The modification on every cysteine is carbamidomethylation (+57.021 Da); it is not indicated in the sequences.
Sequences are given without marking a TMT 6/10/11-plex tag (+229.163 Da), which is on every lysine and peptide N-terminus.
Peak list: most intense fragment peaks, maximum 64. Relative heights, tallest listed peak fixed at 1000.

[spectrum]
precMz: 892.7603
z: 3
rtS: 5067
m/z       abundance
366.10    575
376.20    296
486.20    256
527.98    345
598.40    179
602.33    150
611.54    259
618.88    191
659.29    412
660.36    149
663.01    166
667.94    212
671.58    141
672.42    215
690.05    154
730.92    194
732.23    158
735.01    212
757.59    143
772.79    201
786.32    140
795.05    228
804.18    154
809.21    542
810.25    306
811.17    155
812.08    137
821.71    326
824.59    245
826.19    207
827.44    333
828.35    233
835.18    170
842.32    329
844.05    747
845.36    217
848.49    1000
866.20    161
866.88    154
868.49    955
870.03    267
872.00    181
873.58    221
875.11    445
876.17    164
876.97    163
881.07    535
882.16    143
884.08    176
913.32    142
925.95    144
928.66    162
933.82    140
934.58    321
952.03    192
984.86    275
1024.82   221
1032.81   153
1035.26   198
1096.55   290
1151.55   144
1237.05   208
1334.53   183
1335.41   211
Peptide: QQPPEPEWIGDGEGTS(ph)PADK, 90%
Modified residues: phosphorylation on S16; Cleavages seen: 8 of 19; Precursor neutral mass: 2675.259 Da; Order taken from the database: Q1-Q2, P3-E5, P6-E7, W8-I9, G10-G14, P17-D19
Peak identities:
mz,ion
376.20,y1
659.29,y4
826.19,y5
671.58,y11 2+
821.71,y13 2+
934.58,y15 2+
486.20,b2
1334.53,b9
875.11,b14 2+
660.36,y4 13C

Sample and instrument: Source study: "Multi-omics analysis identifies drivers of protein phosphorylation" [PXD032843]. The biological source of the sample is Mus musculus. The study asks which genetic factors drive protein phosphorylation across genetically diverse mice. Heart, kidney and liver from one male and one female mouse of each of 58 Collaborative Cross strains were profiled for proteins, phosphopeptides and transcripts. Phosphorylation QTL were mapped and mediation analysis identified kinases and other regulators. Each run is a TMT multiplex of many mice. Conditions of this sample: strain: Collaborative Cross strains (mixed in multiplex); material: liver; treatment: fasted 6 hours; extract: Fe-NTA phosphopeptide enrichment; multiplexed samples: male and female mice of 58 Collaborative Cross strains plus pooled reference. Protein digestion was performed with trypsin. Note that fragmentation was by CID. Fragment tolerance: 0.5 m/z.